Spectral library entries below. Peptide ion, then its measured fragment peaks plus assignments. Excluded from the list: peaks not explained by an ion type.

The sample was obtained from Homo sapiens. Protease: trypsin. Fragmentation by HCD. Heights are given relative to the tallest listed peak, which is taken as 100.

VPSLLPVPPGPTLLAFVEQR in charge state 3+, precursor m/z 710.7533
101.07=13.7 = imm. Q
102.05=19.9 = imm. E
120.08=57.4 = imm. F
155.08=5.9 = int PG
157.13=19.9 = int LA-CO
169.13=16.9 = a2
175.12=38.9 = y1
185.13=17.4 = int LA
197.13=12.9 = b2
199.18=11.2 = int LL-CO
201.12=78.4 = int SL
215.14=13.1 = int TL
227.18=9.6 = int LL
229.12=33.7 = int VE
252.13=17.6 = int PPG
294.18=9.5 = int PVP
298.18=18.7 = int PSL
303.18=34.9 = y2
376.19=15.4 = int FVE
411.26=32.3 = int PSLL
432.22=75.8 = y3
450.23=12.1 = int PPGPT
482.33=10.5 = a5
510.33=30.6 = b5
530.30=12.9 = y9-NH3^2
531.29=33.2 = y4
607.38=19.7 = b6
664.36=13.2 = y12^2
678.36=87.0 = y5
703.89=20.0 = y13-H2O^2
704.39=14.7 = y13-NH3^2
706.45=91.7 = b7
712.90=73.4 = y13^2
749.39=100.0 = y6
862.48=49.8 = y7
957.57=21.4 = b10
975.56=16.8 = y8
1137.66=13.2 = b12-H2O
Reliability: probable, 90%